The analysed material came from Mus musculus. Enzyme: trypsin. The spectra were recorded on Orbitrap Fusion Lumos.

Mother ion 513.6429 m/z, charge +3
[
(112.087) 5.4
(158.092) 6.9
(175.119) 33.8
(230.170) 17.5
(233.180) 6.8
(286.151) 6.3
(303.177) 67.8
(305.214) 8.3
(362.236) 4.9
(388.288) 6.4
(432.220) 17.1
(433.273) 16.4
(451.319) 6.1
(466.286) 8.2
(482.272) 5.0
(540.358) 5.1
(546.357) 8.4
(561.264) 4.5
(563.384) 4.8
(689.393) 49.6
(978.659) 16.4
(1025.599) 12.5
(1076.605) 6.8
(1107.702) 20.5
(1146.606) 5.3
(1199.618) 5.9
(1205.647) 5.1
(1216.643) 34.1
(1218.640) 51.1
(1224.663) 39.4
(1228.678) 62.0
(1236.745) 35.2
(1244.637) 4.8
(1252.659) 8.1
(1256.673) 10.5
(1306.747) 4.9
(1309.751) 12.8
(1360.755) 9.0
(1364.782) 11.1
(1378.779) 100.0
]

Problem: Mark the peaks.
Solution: immonium R-NH3 112.087, y1-NH3 158.092, y1 175.119, y2-NH3 286.151, y2 303.177, intact tag 305.214, b1 362.236, y3 432.220, b2 433.273, b3 546.357, y4 561.264, b4 978.659, b5 1107.702, b6 1236.745

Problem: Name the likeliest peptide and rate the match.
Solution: (tmtpro)-GALK(tmtpro)EEQR
How sure: 0.99
Close rivals: n/a